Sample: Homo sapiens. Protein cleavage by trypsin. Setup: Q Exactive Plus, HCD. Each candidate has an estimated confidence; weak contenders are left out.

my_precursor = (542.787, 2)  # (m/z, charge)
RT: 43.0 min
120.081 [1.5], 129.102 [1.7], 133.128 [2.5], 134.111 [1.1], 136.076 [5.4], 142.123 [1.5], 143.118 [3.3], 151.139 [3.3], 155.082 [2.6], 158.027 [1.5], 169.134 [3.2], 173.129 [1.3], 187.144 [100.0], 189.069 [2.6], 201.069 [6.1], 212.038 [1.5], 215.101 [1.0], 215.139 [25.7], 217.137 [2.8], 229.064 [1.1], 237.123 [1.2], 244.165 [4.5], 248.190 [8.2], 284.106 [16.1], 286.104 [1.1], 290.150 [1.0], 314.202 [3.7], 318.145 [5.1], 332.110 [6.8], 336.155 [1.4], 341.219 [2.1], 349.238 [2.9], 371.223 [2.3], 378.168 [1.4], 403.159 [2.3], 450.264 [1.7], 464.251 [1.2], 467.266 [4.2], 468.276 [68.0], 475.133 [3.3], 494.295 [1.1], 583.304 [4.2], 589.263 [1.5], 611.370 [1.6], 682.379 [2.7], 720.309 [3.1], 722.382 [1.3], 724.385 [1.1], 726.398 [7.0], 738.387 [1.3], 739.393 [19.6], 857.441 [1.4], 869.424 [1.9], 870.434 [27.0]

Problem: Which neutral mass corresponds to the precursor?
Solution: 1083.559 Da, calculated as (m/z − 1.00728) × 2.

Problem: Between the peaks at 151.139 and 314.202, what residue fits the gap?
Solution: The observed gap, 163.063, agrees with the residue mass of tyrosine (Y), 163.063.

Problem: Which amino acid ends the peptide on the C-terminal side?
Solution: K, that is, lysine.

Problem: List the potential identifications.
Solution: TLMGVDPGYK(+4.03)
Reliability: 0.99

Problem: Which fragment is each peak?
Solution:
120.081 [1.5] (?), 129.102 [1.7] (?), 133.128 [2.5] (y1-H2O), 134.111 [1.1] (y1-NH3), 136.076 [5.4] (imm Y), 142.123 [1.5] (?), 143.118 [3.3] (?), 151.139 [3.3] (y1), 155.082 [2.6] (internal PG), 158.027 [1.5] (?), 169.134 [3.2] (?), 173.129 [1.3] (?), 187.144 [100.0] (a2), 189.069 [2.6] (internal MG), 201.069 [6.1] (?), 212.038 [1.5] (?), 215.101 [1.0] (internal VD), 215.139 [25.7] (b2), 217.137 [2.8] (?), 229.064 [1.1] (?), 237.123 [1.2] (?), 244.165 [4.5] (?), 248.190 [8.2] (?), 284.106 [16.1] (?), 286.104 [1.1] (?), 290.150 [1.0] (?), 314.202 [3.7] (y2), 318.145 [5.1] (internal PGY), 332.110 [6.8] (?), 336.155 [1.4] (?), 341.219 [2.1] (?), 349.238 [2.9] (?), 371.223 [2.3] (y3), 378.168 [1.4] (?), 403.159 [2.3] (?), 450.264 [1.7] (y4-H2O), 464.251 [1.2] (?), 467.266 [4.2] (?), 468.276 [68.0] (y4), 475.133 [3.3] (?), 494.295 [1.1] (?), 583.304 [4.2] (y5), 589.263 [1.5] (?), 611.370 [1.6] (?), 682.379 [2.7] (y6), 720.309 [3.1] (?), 722.382 [1.3] (?), 724.385 [1.1] (?), 726.398 [7.0] (?), 738.387 [1.3] (?), 739.393 [19.6] (y7), 857.441 [1.4] (?), 869.424 [1.9] (?), 870.434 [27.0] (y8)